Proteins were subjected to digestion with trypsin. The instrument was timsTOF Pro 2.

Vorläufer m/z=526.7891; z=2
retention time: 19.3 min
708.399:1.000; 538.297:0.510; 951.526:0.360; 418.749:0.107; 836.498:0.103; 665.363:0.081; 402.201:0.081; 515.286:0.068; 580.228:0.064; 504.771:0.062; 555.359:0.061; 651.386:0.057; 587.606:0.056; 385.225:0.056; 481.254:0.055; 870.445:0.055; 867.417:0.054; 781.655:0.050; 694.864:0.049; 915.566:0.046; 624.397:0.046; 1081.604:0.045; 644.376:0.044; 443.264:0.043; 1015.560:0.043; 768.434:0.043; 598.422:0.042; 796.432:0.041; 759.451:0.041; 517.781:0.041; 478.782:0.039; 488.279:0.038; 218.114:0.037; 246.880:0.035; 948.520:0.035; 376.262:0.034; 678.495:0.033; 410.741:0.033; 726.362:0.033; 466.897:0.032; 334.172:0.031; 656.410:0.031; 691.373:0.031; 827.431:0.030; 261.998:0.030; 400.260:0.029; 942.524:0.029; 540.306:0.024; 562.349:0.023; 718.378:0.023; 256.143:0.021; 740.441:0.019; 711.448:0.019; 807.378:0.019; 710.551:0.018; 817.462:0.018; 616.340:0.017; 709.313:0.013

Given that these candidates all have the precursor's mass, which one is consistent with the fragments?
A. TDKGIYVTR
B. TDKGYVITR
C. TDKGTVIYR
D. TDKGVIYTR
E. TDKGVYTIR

A - TDKGIYVTR.

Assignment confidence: 0.99
Ion assignments: 402.201 -> b4 | 418.749 -> y7++ | 515.286 -> b5 | 517.781 -> precursor-H2O++ | 538.297 -> y4 | 651.386 -> y5 | 691.373 -> y6-NH3 | 708.399 -> y6 | 836.498 -> y7 | 951.526 -> y8